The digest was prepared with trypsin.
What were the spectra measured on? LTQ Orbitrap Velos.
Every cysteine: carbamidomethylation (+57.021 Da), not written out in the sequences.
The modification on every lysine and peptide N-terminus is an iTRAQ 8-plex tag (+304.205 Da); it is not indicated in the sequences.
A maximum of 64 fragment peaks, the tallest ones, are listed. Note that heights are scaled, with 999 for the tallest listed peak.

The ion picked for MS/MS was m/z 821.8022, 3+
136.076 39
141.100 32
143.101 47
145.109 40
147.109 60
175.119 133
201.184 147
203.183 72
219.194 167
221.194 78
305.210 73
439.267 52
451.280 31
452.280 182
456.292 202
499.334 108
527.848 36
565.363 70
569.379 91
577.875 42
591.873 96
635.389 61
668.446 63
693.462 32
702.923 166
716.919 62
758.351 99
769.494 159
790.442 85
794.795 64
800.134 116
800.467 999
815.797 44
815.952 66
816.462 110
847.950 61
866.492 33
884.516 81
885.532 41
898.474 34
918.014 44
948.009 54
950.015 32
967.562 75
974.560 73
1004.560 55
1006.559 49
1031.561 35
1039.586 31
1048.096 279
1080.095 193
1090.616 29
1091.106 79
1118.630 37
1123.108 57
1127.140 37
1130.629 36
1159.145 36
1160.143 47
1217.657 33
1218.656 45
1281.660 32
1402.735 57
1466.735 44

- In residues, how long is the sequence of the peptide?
  16 residues long.

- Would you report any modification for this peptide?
  Yes - oxidation on M8.

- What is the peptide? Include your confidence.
  FLKGQSYM[Oxidation]DTVLPAIR [near certain, 99%]

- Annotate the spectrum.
  175.119 (y1+), 456.292 (y4+), 569.379 (y5+), 668.446 (y6+), 769.494 (y7+), 884.516 (y8+), 1031.561 (y9+), 1281.660 (y11+), 1466.735 (y13+), 950.015 (y14++), 1006.559 (y15++), 452.280 (b1+), 565.363 (b2+), 499.334 (b3++), 527.848 (b4++), 591.873 (b5++), 635.389 (b6++), 716.919 (b7++), 790.442 (b8++), 847.950 (b9++), 898.474 (b10++), 948.009 (b11++), 1004.560 (b12++), 439.267 (y4-NH3+), 1217.657 (y11-CH4SO+), 1402.735 (y13-CH4SO+), 918.014 (y14-CH4SO++), 974.560 (y15-CH4SO++), 1080.095 (b14-NH3++), 800.467 (p-CH4SO+++), 815.797 (p-H2O+++), 136.076 (immonium Y), 305.210 (cleaved tag), 1218.656 (y11-CH4SO+ iso1)

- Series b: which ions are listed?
  b1, b2, b3, b4, b5, b6, b7, b8, b9, b10, b11 and b12.

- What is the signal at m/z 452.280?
  Ion: b1+. m/z: 452.280. Corresponds to the first residue (F), charge 1+.

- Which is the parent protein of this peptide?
  Carboxypeptidase (PTTT1_LOCUS10704, A0A8J9SH65), residues 452 to 467.